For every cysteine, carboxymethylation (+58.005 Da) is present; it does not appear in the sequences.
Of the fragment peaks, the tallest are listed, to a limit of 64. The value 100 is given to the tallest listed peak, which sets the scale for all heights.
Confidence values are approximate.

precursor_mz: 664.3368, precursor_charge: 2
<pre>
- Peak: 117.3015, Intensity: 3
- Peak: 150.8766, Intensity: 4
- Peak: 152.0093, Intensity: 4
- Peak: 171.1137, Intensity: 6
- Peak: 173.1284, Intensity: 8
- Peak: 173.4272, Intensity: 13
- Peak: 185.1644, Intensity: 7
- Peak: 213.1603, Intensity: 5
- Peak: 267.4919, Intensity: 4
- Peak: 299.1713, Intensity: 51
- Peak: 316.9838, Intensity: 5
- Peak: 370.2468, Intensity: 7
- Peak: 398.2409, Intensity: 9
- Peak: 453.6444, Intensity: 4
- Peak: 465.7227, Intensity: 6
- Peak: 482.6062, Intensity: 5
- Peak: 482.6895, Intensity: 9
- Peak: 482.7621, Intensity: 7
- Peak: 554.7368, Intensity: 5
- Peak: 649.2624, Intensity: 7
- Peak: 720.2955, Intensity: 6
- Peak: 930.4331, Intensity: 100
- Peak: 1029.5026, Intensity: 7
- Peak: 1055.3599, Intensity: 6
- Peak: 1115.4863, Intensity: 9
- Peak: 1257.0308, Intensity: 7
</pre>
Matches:
- VAQVPLAPECSR, probability 90%
PTMs: only the fixed ones
Elemental formula: C56H94N16O19S
Calculated mass: 1326.6602 Da
Precursor mass error: -0.9 ppm
Backbone bonds with an ion: 5 of 11
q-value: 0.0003
Protein's organism: Mus musculus
Neutral mass: 1326.659 Da
Order not shown by the fragments: V1-A2, P5-L6, P8-R12
Explained peaks:
| m/z | ion |
|---|---|
| 649.2624 | y5 |
| 720.2955 | y6 |
| 930.4331 | y8 |
| 465.7227 | y8^2 |
| 1029.5026 | y9 |
| 171.1137 | b2 |
| 299.1713 | b3 |
| 398.2409 | b4 |
| 370.2468 | a4 |

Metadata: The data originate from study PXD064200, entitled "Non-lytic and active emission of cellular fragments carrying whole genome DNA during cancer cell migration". Taxonomy: Mus musculus. Proteolytic enzyme: trypsin. Data were collected on Orbitrap Fusion.